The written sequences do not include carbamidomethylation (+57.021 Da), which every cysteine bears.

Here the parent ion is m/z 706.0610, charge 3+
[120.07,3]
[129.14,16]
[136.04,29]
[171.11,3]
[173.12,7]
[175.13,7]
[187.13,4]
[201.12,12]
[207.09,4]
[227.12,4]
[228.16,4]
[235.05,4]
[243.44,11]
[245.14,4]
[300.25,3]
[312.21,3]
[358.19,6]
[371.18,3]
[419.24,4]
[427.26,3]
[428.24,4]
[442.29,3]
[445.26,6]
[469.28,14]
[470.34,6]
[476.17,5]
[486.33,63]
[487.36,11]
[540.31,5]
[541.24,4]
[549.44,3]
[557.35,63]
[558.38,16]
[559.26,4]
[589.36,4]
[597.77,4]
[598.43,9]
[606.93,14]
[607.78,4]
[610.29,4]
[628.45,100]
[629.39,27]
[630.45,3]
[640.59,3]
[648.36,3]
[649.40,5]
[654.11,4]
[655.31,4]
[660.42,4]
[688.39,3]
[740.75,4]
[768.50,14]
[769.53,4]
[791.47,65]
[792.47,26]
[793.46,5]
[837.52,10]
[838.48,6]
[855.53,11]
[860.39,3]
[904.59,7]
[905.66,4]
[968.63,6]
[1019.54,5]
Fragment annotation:
imm. Y 136.04
y1 175.13
b9²⁺ 428.24
b5 or y4-NH3 469.28
y4 486.33
y4 isotope 487.36
b11²⁺ 549.44
y5 557.35
y5 isotope 558.38
b6 598.43
b12²⁺ 606.93
y6 628.45
y6 isotope 629.39
b7 655.31
b8 768.50
b8 isotope 769.53
y7 791.47
y7 isotope 792.47
b9-H2O 837.52
b9 855.53
y8 904.59
y8 isotope 905.66
b10 968.63
y9 1019.54
Shortlist:
1) KVAGLEGLSLEDLYAAPTIR (almost certain)
Monoisotopic mass: 2115.1576 Da | Error: +1.7 ppm | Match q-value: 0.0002 | Precursor neutral mass: 2115.161 Da

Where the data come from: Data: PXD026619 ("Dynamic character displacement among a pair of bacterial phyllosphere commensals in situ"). The study covers Rhizobium sp. Leaf68 and Sphingomonas sp. Leaf257. Digestion enzyme: trypsin. Instrument used: Orbitrap Fusion. Fragmentation used: HCD. Fragment m/z values are accurate only to about 0.5.